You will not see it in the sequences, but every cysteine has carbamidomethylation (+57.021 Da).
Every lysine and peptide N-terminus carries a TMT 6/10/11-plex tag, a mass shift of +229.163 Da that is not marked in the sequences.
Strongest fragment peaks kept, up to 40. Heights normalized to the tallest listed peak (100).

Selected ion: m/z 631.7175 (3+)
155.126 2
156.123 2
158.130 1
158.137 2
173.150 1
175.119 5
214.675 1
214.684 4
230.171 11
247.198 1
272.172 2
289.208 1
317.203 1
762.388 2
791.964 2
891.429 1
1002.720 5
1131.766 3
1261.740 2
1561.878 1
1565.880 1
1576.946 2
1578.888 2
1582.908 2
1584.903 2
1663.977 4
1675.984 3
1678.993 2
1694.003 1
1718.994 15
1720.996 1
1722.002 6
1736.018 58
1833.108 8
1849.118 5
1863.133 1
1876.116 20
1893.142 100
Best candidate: SSTQEEIKKR - 90%
Modifications: only the fixed ones
Molecular formula: C73[13C]12H148N19[15N]3O25
Theoretical neutral mass: 1892.1300 Da
Error: +0.4 ppm
Intensity explained: 46%
Cleavages seen: 4 of 9
Protein's organism: Homo sapiens
Neutral mass: 1892.131 Da
What each peak is: y1 175.119 | y4 1002.720 | y5 1131.766 | y9 1576.946 | b1 317.203 | b5 762.388 | b6 891.429 | a1 289.208 | precursor 1893.142 | cleaved tag 230.171

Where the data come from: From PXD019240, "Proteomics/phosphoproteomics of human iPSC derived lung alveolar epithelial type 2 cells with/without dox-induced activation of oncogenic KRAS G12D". Taxonomy: Homo sapiens. Sample details: strain: iPSC line with NKX2-1 GFP and SFTPC tdTomato reporters; material: iPSC-derived alveolar epithelial type 2 cells; genotype: doxycycline-inducible KRAS G12D in AAVS1; extract: whole proteome; tmt mix: doxycycline vs vehicle. Protease: trypsin. Spectrometer: Q Exactive HF-X. Fragments with a clear isotope pattern were recalculated as singly charged ions.